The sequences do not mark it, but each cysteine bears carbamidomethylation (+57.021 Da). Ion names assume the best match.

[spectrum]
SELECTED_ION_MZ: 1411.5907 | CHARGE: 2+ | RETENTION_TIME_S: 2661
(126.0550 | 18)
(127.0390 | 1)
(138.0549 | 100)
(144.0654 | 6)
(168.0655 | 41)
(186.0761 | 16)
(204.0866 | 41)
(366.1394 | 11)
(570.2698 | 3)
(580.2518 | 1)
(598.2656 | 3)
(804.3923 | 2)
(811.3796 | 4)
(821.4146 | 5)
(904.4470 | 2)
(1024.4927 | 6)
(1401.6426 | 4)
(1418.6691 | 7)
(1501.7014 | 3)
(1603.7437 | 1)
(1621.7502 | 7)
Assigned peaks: no ion series assigned
Candidates: no confident match
Measured neutral mass: 2821.167 Da

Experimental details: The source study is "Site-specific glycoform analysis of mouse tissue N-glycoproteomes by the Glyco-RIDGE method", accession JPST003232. Sample organism: Mus musculus. Conditions of this sample: material: spleen. Digestion was done with trypsin. Spectra were acquired on LTQ Orbitrap Velos.